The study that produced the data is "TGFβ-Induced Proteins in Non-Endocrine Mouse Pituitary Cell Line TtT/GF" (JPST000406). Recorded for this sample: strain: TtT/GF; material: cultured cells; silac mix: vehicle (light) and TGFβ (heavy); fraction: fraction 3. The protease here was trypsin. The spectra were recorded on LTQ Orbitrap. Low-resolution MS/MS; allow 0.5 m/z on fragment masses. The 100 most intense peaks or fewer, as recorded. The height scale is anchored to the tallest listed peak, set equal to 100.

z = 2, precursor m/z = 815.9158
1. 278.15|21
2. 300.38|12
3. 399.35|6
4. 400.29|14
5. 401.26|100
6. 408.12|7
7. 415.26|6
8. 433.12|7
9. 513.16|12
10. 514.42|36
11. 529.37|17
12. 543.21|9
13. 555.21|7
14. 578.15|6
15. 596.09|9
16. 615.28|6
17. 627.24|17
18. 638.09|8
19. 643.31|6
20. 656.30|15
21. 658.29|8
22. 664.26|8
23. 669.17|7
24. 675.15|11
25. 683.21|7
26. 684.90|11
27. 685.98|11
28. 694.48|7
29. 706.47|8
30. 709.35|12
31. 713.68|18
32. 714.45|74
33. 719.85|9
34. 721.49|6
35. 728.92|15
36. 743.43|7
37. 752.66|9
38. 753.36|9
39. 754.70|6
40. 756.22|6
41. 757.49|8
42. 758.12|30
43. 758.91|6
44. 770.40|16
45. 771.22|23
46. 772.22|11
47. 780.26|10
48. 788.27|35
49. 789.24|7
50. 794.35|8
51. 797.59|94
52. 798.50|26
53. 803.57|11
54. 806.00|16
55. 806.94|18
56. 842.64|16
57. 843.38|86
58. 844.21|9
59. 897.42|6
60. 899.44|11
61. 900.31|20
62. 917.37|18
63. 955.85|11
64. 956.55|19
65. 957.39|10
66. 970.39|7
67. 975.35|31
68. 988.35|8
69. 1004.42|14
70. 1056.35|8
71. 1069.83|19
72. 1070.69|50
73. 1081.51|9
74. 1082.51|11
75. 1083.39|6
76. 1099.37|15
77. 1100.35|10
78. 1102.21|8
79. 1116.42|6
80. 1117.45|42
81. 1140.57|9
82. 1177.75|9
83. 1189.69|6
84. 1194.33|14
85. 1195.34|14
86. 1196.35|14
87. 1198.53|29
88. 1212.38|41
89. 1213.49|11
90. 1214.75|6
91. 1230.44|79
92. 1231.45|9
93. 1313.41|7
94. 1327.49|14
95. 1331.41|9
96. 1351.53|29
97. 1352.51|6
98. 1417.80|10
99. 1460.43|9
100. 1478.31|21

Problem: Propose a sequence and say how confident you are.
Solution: SSEEQNLESLITFK[Label:13C(6)]
Assignment confidence: confident, 99%

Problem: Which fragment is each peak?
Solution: 401.26 is y3 | 843.38 is y7 | 1230.44 is b11 | 714.45 is y6 | 1070.69 is y9 | 1117.45 is b10 | 514.42 is y4 | 788.27 is b7 | 1198.53 is y10 | 771.22 is b7-NH3 | 900.31 is b8-NH3 | 956.55 is y8 | 806.94 is precursor-H2O(2+) | 917.37 is b8 | 627.24 is y5 | 770.40 is b7-H2O | 1099.37 is b10-H2O | 728.92 is y12(2+) | 1004.42 is b9 | 1327.49 is y11 | 300.38 is y2 | 772.22 is b7-NH3 isotope | 899.44 is b8-H2O | 675.15 is b6 | 957.39 is y8 isotope | 1100.35 is b10-H2O isotope | 1231.45 is b11 isotope | 1331.41 is b12 | 844.21 is y7 isotope | 543.21 is b5-H2O | 664.26 is y11(2+) | 658.29 is b6-NH3 | 433.12 is b4 | 789.24 is b7 isotope | 415.26 is b4-H2O

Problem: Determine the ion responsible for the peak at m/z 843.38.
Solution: The ion observed at m/z 843.38 is y7. It represents the last 7 residues (ESLITFK), charge 1+.

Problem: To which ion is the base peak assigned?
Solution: m/z 401.26, ion y3, the last 3 residues (TFK), charge 1+.